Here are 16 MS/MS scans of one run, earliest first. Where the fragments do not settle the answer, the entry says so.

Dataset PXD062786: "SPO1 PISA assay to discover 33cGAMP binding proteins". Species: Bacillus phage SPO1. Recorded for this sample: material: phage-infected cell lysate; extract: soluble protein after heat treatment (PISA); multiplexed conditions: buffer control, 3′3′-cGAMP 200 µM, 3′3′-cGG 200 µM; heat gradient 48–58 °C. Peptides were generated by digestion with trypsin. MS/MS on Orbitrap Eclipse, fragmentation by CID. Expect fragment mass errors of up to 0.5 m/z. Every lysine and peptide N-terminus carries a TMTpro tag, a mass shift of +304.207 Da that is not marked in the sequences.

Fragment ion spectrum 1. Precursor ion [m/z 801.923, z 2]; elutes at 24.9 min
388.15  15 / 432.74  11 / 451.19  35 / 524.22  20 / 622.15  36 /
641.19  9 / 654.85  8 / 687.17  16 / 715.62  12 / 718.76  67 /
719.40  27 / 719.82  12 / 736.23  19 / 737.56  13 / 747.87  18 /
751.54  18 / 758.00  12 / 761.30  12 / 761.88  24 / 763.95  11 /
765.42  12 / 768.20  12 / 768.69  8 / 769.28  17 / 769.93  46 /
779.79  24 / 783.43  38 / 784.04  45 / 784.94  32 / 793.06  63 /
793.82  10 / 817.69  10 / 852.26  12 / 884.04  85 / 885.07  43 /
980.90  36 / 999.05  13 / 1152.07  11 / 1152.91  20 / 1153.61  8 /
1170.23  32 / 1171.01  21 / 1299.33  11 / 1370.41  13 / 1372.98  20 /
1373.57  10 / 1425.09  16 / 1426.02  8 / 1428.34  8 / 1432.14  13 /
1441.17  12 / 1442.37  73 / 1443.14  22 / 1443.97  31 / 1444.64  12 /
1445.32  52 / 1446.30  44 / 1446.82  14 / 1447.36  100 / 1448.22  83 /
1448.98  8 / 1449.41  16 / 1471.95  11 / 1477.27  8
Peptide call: QGNDVM(diox)GNK, 90%
Peak labels: 451.19: y1, 622.15: y3, 884.04: y5, 1170.23: y8, 719.40: b4, 768.20: y4-NH3, 1153.61: y8-NH3, 793.06: prec-H2O 2+, 885.07: y5 M+1

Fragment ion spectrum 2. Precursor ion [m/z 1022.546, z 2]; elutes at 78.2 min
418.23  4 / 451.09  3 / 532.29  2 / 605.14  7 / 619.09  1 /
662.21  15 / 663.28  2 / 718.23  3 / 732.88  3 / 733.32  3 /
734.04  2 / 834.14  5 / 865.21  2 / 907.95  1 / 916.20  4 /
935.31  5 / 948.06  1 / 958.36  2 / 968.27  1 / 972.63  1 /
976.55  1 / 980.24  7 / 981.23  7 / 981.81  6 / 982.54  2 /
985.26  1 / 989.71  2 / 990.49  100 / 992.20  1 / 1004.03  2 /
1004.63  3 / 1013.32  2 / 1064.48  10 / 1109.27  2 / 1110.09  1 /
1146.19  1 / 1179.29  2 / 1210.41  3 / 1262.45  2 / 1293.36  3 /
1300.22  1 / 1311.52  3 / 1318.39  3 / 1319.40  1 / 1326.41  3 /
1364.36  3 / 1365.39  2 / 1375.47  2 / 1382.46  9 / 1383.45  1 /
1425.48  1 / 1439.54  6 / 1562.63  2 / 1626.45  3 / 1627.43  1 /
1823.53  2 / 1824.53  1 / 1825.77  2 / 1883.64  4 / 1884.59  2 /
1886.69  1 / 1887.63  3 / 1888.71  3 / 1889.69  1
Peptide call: INSVM(ox)DETTAGPGK, 99%
Peak labels: 451.09: y1, 605.14: y3, 662.21: y4, 733.32: y5, 935.31: y7, 1064.48: y8, 1179.29: y9, 1326.41: y10, 1626.45: y13, 418.23: b1, 718.23: b4, 980.24: b6, 1210.41: b8, 1311.52: b9, 1382.46: b10, 1439.54: b11, 1293.36: b9-H2O, 1364.36: b10-H2O, 1013.32: prec-H2O 2+, 663.28: y4 M+1, 1383.45: b10 M+1, 1627.43: y13 M+1

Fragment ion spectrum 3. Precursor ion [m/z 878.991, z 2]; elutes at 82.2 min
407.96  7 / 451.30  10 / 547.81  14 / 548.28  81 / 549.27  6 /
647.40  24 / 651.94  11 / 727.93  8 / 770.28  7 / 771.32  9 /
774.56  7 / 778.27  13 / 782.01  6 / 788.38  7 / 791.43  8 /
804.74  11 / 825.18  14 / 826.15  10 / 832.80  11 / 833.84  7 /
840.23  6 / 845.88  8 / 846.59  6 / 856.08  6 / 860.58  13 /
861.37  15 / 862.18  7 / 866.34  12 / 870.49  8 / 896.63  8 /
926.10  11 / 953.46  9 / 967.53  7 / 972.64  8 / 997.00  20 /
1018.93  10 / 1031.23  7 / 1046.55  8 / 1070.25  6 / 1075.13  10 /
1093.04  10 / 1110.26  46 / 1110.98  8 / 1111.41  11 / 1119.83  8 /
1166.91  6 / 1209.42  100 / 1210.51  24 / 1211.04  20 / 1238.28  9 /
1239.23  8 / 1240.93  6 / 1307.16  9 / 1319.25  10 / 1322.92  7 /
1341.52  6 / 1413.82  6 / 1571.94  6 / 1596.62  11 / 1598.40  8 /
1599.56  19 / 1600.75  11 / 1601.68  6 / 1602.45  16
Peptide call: NM(diox)NTEAIVPK, 85%; else other, 15%
Peak labels: 451.30: y1, 548.28: y2, 647.40: y3, 926.10: b5, 1110.26: b7, 1209.42: b8, 549.27: y2 M+1, 1210.51: b8 M+1

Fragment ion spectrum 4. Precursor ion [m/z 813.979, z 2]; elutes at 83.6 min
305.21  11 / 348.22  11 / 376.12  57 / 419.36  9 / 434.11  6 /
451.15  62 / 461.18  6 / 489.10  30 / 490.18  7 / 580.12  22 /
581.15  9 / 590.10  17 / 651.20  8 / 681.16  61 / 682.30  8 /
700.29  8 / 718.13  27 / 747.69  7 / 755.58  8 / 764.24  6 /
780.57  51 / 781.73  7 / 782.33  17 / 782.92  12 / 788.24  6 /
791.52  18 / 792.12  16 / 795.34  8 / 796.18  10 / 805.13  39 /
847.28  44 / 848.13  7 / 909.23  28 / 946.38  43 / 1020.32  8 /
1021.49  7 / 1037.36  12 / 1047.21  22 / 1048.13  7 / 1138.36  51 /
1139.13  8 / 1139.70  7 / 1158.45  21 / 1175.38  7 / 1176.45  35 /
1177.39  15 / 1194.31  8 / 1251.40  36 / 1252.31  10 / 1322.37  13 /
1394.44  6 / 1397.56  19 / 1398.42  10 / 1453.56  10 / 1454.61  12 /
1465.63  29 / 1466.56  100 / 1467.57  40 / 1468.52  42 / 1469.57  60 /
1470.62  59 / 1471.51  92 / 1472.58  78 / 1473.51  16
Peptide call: AITQEVTEK, 99%
Peak labels: 451.15: y1, 580.12: y2, 681.16: y3, 780.57: y4, 909.23: y5, 1037.36: y6, 1138.36: y7, 1251.40: y8, 376.12: b1, 489.10: b2, 590.10: b3, 718.13: b4, 847.28: b5, 946.38: b6, 1047.21: b7, 1176.45: b8, 434.11: y1-NH3, 1020.32: y6-NH3, 700.29: b4-H2O, 1158.45: b8-H2O, 348.22: a1, 461.18: a2, 805.13: prec-H2O 2+, 490.18: b2 M+1, 581.15: y2 M+1, 682.30: y3 M+1, 781.73: y4 M+1, 848.13: b5 M+1, 1048.13: b7 M+1, 1177.39: b8 M+1, 1252.31: y8 M+1

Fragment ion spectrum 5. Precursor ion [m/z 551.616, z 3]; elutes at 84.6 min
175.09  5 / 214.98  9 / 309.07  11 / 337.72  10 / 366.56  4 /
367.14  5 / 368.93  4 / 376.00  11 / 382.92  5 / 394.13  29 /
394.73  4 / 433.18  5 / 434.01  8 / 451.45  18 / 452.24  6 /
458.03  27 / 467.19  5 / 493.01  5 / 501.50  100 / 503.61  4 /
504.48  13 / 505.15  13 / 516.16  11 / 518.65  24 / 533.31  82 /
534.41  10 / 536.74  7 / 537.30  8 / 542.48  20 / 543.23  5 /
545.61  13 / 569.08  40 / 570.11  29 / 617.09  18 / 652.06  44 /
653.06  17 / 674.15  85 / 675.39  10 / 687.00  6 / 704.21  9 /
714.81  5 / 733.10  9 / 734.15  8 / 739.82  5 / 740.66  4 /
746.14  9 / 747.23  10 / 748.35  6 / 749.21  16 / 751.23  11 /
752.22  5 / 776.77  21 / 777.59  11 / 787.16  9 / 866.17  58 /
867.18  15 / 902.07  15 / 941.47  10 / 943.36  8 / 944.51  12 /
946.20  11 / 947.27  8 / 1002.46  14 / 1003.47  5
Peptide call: EAFVDIGAM(diox)HAR, 85%; else other, 15%
Peak labels: 175.09: y1, 382.92: y3, 617.09: y5, 309.07: y5 2+, 674.15: y6, 337.72: y6 2+, 787.16: y7, 394.13: y7 2+, 451.45: y8 2+, 501.50: y9 2+, 434.01: b1, 505.15: b2, 652.06: b3, 751.23: b4, 866.17: b5, 518.65: b7 2+, 704.21: b10 2+, 739.82: b11 2+, 653.06: b3 M+1, 752.22: b4 M+1, 867.18: b5 M+1

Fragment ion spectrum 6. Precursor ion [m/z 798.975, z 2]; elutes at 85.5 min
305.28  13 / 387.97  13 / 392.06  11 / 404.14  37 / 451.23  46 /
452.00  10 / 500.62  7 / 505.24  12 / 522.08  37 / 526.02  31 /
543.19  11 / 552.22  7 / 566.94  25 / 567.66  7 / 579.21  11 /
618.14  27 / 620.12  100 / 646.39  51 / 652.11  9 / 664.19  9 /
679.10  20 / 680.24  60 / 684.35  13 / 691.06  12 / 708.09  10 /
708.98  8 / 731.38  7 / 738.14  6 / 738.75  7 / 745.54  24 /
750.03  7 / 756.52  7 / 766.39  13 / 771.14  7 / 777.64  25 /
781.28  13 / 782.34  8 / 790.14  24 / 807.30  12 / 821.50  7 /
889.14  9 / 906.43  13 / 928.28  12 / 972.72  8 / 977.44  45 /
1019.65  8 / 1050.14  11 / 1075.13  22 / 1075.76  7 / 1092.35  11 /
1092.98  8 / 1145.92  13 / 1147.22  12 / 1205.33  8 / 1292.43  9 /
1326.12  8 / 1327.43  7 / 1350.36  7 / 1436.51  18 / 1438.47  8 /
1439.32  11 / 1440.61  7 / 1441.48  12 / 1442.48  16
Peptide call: SIN(deam)AVVEGAK, 99%
Peak labels: 451.23: y1, 522.08: y2, 579.21: y3, 708.09: y4, 807.30: y5, 404.14: y5 2+, 906.43: y6, 977.44: y7, 1092.35: y8, 1205.33: y9, 392.06: b1, 505.24: b2, 620.12: b3, 691.06: b4

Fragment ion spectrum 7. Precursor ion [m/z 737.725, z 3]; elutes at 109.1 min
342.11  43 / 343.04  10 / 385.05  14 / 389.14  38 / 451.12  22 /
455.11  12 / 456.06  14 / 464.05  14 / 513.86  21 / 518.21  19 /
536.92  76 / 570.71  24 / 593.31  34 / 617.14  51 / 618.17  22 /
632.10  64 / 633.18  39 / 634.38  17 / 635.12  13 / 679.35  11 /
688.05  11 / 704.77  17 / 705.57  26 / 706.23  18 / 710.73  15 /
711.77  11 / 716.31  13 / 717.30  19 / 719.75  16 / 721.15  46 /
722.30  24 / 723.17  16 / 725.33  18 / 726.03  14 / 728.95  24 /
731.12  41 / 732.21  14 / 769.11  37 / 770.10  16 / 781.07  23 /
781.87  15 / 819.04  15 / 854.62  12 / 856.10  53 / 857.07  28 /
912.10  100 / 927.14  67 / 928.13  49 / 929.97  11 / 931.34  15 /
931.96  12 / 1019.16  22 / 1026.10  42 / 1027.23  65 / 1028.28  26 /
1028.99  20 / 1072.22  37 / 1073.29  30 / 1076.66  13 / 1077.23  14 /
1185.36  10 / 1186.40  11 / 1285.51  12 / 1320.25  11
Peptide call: NVVNPDEIVASHGADTLR, 99%
Peak labels: 389.14: y3, 632.10: y6, 769.11: y7, 385.05: y7 2+, 856.10: y8, 927.14: y9, 464.05: y9 2+, 1026.10: y10, 635.12: y12 2+, 617.14: b3, 731.12: b4, 1072.22: b7, 1185.36: b8, 854.62: b14 2+, 912.10: b15 2+, 455.11: y9-H2O 2+, 618.17: b3 M+1, 732.21: b4 M+1, 770.10: y7 M+1, 857.07: y8 M+1, 928.13: y9 M+1, 1073.29: b7 M+1

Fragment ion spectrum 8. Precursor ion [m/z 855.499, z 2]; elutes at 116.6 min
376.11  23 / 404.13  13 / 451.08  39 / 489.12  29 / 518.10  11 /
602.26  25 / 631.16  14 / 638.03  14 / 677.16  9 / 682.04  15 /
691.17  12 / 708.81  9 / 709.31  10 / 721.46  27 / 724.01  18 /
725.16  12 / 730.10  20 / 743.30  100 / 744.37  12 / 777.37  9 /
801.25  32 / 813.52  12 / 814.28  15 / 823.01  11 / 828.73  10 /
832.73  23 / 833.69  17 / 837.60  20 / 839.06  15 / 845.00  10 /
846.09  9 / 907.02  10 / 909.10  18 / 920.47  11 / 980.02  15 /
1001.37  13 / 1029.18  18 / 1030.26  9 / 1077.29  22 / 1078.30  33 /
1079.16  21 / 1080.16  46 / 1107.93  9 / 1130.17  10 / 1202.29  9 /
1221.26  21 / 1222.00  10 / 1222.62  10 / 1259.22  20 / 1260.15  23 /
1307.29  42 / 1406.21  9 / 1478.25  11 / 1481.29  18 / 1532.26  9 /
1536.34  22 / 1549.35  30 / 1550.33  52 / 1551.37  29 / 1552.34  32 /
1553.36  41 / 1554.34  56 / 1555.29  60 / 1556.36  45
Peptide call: AILQAAEEEK, 70%; else other, 30%
Peak labels: 451.08: y1, 709.31: y3, 909.10: y5, 1221.26: y8, 376.11: b1, 489.12: b2, 602.26: b3, 730.10: b4, 801.25: b5, 1001.37: b7, 691.17: y3-H2O

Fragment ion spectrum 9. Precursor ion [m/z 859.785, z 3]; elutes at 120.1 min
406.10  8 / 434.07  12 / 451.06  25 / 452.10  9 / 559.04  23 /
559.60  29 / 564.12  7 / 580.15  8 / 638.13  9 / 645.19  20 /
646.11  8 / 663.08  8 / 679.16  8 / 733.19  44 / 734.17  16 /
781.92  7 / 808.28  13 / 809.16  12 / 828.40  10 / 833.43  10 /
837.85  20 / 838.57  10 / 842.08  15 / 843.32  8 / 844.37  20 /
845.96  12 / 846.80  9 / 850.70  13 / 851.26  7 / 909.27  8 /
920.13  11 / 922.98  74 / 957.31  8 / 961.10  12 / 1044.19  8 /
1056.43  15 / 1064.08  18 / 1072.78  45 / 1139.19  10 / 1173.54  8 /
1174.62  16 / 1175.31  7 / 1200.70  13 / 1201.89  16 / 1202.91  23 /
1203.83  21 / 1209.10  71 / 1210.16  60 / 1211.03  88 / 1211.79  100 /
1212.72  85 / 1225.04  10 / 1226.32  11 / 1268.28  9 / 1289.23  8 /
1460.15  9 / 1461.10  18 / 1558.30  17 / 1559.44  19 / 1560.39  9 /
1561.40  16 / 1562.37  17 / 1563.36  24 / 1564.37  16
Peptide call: EGFTSFVSEGDRVEPGQK, 99%
Peak labels: 451.06: y1, 733.19: y4, 559.60: y7 2+, 920.13: y14 2+, 1044.19: y16 2+, 1072.78: y17 2+, 434.07: b1, 638.13: b3, 922.98: b14 2+, 844.37: y5-H2O, 406.10: a1, 645.19: b9 2+ or y9 2+, 452.10: y1 M+1, 734.17: y4 M+1

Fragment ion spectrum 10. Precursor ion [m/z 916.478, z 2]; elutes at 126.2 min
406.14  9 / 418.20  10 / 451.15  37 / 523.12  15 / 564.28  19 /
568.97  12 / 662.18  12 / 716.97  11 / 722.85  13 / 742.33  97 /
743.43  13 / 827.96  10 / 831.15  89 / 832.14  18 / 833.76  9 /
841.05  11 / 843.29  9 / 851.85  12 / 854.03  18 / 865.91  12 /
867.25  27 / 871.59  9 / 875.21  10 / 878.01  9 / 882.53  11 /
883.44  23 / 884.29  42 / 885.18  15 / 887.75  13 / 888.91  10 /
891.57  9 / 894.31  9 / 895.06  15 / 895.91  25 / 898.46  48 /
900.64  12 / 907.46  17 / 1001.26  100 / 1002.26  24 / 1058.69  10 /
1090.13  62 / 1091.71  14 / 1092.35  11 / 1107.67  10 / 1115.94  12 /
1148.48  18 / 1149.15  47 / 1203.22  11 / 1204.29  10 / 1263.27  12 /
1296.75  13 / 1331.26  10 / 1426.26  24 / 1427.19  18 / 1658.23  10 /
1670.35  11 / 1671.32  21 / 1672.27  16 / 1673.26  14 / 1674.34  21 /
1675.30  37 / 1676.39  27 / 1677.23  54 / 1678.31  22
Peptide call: TYFDGSDLQVINR, 98%
Peak labels: 742.33: y6, 1001.26: y9, 1263.27: y11, 1426.26: y12, 406.14: b1, 568.97: b2, 831.15: b4, 1090.13: b7, 1203.22: b8, 1331.26: b9, 907.46: prec-H2O 2+, 743.43: y6 M+1, 832.14: b4 M+1, 1002.26: y9 M+1, 1204.29: b8 M+1, 1427.19: y12 M+1

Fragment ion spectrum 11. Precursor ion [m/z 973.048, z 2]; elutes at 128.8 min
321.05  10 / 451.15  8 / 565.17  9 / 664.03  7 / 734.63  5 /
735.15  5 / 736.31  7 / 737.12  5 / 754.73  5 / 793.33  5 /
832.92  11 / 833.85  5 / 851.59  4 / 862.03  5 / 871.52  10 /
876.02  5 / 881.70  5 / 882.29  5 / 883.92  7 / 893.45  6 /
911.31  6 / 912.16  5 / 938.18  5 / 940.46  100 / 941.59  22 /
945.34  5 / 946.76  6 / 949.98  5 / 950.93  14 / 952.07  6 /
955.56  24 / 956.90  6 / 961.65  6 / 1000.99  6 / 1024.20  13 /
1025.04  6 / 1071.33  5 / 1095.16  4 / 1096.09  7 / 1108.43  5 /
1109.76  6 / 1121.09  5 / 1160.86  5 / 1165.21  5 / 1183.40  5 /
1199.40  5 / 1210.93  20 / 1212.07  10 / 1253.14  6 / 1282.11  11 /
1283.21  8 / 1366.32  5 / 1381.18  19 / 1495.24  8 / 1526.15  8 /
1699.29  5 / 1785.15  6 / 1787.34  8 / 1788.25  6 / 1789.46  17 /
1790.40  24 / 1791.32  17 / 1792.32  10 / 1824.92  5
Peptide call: DNLTLYAN(deam)AVNK, 80%; else DN(deam)LTLYANAVNK, 10%
The site of the modification is ambiguous.
Peak labels, taking the likeliest candidate: 1526.15: y11, 1210.93: b8, 1381.18: b10, 1495.24: b11, 832.92: y5-H2O, 1282.11: b9 or y9-NH3, 1212.07: b8 M+1

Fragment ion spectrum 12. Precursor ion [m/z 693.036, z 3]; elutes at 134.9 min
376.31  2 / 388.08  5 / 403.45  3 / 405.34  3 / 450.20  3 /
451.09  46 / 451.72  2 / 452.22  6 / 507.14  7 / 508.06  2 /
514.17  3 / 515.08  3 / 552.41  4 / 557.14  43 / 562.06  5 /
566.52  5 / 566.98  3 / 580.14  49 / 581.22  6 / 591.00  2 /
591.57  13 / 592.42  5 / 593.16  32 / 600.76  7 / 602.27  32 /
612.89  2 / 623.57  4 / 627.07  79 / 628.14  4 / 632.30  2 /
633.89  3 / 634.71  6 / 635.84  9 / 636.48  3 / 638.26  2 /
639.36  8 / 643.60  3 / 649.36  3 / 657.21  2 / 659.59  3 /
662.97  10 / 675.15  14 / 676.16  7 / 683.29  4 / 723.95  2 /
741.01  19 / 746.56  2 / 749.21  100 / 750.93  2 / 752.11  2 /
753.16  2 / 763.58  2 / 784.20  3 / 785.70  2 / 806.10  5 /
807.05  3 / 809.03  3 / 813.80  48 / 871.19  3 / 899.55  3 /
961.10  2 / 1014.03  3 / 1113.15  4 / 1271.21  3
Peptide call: unknown

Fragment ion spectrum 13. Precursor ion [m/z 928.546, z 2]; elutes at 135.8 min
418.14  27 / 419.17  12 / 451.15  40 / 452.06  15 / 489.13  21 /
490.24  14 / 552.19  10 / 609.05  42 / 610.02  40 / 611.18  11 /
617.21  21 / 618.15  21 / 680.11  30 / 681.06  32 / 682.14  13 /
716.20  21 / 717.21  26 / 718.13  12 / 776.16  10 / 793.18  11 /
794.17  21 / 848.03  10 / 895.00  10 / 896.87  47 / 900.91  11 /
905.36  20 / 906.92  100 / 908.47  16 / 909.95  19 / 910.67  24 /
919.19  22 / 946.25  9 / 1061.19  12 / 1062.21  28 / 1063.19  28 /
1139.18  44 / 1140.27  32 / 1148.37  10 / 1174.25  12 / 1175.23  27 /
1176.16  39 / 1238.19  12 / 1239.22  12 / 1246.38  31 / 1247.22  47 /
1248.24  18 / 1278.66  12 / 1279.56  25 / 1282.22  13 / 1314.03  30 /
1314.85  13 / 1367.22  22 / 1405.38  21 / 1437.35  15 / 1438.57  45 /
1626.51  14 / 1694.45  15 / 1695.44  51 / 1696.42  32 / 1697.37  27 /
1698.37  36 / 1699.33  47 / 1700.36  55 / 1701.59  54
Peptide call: LAQVSEEIAGTK at M+2, 98%
Peak labels: 451.15: y1, 552.19: y2, 609.05: y3, 680.11: y4, 793.18: y5, 418.14: b1, 489.13: b2, 617.21: b3, 716.20: b4, 1061.19: b7, 905.36: y6-NH3, 919.19: prec-NH3 2+, 452.06: y1 M+1

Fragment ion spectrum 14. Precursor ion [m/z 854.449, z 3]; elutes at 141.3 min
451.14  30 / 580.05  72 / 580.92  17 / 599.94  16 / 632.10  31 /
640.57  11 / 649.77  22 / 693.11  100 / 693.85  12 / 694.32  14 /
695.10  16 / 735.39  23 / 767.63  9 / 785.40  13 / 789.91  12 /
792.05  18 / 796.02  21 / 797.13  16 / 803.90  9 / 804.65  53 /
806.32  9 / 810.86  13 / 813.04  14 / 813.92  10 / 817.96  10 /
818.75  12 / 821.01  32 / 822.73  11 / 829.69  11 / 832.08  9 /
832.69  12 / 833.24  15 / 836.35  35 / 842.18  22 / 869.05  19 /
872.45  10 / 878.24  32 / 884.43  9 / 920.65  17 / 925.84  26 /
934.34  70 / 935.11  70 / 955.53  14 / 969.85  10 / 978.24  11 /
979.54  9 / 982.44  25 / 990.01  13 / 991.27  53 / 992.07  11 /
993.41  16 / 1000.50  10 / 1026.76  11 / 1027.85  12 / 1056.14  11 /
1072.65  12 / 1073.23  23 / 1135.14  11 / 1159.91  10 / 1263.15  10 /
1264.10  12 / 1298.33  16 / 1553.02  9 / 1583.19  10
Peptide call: SFNDTTGNGVGDLN(deam)GIIEK at M+1, 50%; else SFNDTTGN(deam)GVGDLNGIIEK at M+1, 10%; else other, 40%
Peak labels, taking the likeliest candidate: 451.14: y1, 580.05: y2, 693.11: y3, 806.32: y4, 978.24: y6, 632.10: y9 2+, 767.63: y12 2+, 796.02: y13 2+, 599.94: b9 2+, 735.39: b12 2+, 792.05: b13 2+, 878.24: b15 2+, 934.34: b16 2+, 991.27: b17 2+, 580.92: y2 M+1

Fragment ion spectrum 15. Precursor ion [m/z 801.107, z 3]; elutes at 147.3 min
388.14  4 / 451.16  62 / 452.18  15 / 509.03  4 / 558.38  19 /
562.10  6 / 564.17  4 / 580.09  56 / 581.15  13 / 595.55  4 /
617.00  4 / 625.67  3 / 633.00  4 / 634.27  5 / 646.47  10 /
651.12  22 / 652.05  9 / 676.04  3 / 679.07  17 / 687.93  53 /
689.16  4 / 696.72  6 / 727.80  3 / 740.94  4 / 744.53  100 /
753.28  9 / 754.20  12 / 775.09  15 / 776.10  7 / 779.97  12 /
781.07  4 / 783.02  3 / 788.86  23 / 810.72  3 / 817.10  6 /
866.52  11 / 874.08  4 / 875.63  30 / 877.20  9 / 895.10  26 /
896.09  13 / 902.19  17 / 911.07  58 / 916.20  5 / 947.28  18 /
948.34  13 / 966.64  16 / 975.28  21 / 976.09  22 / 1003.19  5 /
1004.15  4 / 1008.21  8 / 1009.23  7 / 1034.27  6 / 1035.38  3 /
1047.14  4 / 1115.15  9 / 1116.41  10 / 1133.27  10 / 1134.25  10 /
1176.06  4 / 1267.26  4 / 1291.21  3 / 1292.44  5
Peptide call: EELVTASVGTTLDEAEK at M+1, 99%
Peak labels: 451.16: y1, 580.09: y2, 651.12: y3, 779.97: y4, 895.10: y5, 1008.21: y6, 1267.26: y9, 676.04: b3, 775.09: b4, 947.28: b6, 1034.27: b7, 1133.27: b8, 595.55: b9 2+, 646.47: b10 2+, 696.72: b11 2+, 753.28: b12 2+, 810.72: b13 2+, 875.63: b14 2+, 911.07: b15 2+, 562.10: y2-H2O, 877.20: y5-H2O, 687.93: b11-H2O 2+, 744.53: b12-H2O 2+, 452.18: y1 M+1, 581.15: y2 M+1, 652.05: y3 M+1, 776.10: b4 M+1, 781.07: y4 M+1, 896.09: y5 M+1, 948.34: b6 M+1, 1009.23: y6 M+1, 1035.38: b7 M+1

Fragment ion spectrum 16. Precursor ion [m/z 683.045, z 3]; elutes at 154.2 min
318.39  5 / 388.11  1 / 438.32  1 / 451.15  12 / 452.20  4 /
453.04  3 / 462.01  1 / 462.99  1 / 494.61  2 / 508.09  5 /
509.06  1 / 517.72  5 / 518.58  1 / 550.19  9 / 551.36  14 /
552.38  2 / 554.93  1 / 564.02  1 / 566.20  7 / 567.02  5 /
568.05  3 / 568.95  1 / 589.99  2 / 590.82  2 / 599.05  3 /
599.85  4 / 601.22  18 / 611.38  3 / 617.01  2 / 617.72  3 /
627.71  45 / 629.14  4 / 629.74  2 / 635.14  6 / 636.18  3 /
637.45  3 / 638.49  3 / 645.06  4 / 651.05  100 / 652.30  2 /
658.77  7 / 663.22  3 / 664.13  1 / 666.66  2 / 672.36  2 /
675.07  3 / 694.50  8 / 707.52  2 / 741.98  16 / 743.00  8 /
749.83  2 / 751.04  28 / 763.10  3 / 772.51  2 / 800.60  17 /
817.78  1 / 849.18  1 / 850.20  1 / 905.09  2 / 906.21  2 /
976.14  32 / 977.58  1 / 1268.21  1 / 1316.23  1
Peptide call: SAEEALEYGLIDK at M+1, 35%; else other, 65%
Peak labels: 451.15: y1, 566.20: y2, 517.72: b7 2+, 627.71: b9 2+ or y8 2+, 452.20: y1 M+1